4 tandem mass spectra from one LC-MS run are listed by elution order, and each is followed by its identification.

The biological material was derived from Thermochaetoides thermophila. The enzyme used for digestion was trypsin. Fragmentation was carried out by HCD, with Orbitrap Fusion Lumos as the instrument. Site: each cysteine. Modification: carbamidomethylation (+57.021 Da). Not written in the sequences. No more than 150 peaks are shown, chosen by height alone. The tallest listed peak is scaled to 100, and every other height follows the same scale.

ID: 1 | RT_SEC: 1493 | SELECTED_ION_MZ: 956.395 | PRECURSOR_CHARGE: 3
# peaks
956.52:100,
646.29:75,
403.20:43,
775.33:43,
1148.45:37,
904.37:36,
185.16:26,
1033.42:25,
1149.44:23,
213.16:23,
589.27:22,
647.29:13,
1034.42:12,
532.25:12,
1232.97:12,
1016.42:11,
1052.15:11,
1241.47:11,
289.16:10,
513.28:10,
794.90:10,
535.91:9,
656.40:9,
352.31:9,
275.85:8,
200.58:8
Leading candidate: LVSSPDGGTTSSSADNNEDEEEGGEGGGGR
Conf.: 0.90
Peak annotations: 289.16 y3, 403.20 y5, 532.25 y6, 589.27 y7, 646.29 y8, 775.33 y9, 904.37 y10, 1033.42 y11, 1148.45 y12, 213.16 b2, 185.16 a2, 647.29 y8 isotope, 1034.42 y11 isotope, 1149.44 y12 isotope

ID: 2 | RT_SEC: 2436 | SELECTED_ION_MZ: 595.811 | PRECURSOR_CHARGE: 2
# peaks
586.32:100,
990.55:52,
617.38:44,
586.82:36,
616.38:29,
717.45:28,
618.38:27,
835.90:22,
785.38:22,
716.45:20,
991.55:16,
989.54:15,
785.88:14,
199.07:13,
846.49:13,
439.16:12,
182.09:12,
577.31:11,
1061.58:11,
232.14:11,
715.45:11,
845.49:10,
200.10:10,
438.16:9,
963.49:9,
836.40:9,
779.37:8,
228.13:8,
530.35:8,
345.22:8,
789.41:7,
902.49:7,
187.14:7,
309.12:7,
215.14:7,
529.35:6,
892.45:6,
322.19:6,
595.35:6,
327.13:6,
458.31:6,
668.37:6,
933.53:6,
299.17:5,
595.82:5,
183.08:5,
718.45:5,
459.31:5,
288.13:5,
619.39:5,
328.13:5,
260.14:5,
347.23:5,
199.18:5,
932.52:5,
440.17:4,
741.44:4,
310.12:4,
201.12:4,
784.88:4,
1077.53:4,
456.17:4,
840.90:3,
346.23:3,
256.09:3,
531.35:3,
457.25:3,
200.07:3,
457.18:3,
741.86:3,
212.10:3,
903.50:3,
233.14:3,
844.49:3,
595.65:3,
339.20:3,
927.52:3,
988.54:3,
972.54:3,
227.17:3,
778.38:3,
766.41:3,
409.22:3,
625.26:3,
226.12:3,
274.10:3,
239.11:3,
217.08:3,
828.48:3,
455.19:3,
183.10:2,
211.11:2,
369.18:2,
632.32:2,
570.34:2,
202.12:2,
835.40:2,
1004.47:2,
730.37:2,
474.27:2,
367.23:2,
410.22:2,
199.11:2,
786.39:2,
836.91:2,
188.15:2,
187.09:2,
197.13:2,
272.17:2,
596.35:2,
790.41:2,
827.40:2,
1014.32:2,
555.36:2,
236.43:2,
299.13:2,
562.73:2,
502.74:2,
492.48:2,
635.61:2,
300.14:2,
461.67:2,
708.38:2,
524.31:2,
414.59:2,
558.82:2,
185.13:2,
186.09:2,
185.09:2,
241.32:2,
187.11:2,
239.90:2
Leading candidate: INALNDLDFR
Conf.: 0.90
Peak annotations: 322.19 y2, 779.37 y6, 892.45 y7, 963.49 y8, 1077.53 y9, 228.13 b2, 299.17 b3, 211.11 b2-NH3

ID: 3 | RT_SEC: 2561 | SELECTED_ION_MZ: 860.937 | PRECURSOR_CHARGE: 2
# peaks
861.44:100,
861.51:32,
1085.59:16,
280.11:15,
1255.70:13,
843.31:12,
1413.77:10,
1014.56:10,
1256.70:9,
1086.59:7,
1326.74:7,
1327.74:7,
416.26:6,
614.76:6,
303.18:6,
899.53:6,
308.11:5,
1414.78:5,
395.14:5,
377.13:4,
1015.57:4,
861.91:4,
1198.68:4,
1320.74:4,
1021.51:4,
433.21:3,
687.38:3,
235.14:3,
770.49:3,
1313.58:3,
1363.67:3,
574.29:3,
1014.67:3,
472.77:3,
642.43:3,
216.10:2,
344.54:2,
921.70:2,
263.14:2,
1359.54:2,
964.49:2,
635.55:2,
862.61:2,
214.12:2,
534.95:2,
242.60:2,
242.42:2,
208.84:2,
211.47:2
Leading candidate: CFSAGLADEQLLIQR
Conf.: 0.99
Peak annotations: 303.18 y2, 416.26 y3, 642.43 y5, 770.49 y6, 899.53 y7, 1014.56 y8, 1085.59 y9, 1198.68 y10, 1255.70 y11, 1326.74 y12, 1413.77 y13, 308.11 b2, 395.14 b3, 377.13 b3-H2O, 280.11 a2, 216.10 internal SAG, 1015.57 y8 isotope, 1086.59 y9 isotope, 1256.70 y11 isotope, 1327.74 y12 isotope, 1414.78 y13 isotope
Another precursor seems to contribute: YVAATEQLKQVMVTGNYLAGAEAR/3 at m/z 861.78, with 263.14 b2, 574.29 y6, 687.38 y7, 964.49 y9, 1021.51 y10

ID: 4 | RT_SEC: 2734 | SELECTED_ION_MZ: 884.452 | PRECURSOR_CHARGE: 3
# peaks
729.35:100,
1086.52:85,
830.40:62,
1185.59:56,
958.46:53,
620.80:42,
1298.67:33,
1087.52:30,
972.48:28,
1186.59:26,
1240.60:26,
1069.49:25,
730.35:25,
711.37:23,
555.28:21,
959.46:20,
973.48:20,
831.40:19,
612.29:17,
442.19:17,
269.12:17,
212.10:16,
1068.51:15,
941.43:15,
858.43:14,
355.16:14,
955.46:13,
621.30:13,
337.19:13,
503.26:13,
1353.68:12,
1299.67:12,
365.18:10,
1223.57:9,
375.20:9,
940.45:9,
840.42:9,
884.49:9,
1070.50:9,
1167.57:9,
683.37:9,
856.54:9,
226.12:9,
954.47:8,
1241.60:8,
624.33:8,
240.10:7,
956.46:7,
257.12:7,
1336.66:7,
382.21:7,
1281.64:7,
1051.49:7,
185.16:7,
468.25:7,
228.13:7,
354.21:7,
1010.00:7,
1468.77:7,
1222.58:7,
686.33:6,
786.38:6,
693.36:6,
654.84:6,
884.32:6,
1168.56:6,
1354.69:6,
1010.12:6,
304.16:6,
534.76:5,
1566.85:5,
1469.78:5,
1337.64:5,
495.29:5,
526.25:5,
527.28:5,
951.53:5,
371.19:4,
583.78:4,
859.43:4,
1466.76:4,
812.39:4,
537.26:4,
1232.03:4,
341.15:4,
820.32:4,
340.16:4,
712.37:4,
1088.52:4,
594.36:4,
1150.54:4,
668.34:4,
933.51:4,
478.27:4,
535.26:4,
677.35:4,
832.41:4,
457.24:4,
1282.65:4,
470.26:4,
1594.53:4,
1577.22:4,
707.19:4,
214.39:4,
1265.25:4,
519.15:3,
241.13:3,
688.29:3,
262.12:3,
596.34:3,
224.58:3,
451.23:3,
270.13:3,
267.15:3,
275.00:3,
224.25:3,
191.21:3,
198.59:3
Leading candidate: SPQELGVFNPNGLLVQQTPEQAER
Conf.: 0.99
Peak annotations: 304.16 y2, 375.20 y3, 503.26 y4, 729.35 y6, 365.18 y6(2+), 830.40 y7, 958.46 y8, 1086.52 y9, 1185.59 y10, 1298.67 y11, 1468.77 y13, 442.19 b4, 555.28 b5, 612.29 b6, 711.37 b7, 858.43 b8, 972.48 b9, 1240.60 b12, 1353.68 b13, 1466.76 b14, 812.39 y7-H2O, 940.45 y8-H2O, 941.43 y8-NH3, 1068.51 y9-H2O, 1069.49 y9-NH3, 534.76 y9-H2O(2+), 1167.57 y10-H2O, 1281.64 y11-NH3, 537.26 b5-H2O, 693.36 b7-H2O, 954.47 b9-H2O, 955.46 b9-NH3, 1222.58 b12-H2O, 1223.57 b12-NH3, 1336.66 b13-NH3, 527.28 a5, 683.37 a7, 212.10 internal NP, 226.12 internal PQ, 228.13 internal VQ, 257.12 internal QQ, 262.12 internal FN, 269.12 internal PNG, 355.16 internal PQE, 371.19 internal QEL, 382.21 internal PNGL, 457.24 internal VQQT, 468.25 internal PQEL, 495.29 internal PNGLL, 594.36 internal PNGLLV, 624.33 internal PQELGV, 270.13 internal PNG isotope, 535.26 y9-H2O(2+) isotope, 712.37 b7 isotope, 730.35 y6 isotope, 831.40 y7 isotope, 832.41 y7 2nd isotope, 859.43 b8 isotope, 956.46 b9-NH3 isotope, 959.46 y8 isotope, 973.48 b9 isotope, 1070.50 y9-NH3 isotope, 1087.52 y9 isotope, 1088.52 y9 2nd isotope, 1186.59 y10 isotope, 1241.60 b12 isotope, 1282.65 y11-NH3 isotope, 1299.67 y11 isotope, 1354.69 b13 isotope, 1469.78 y13 isotope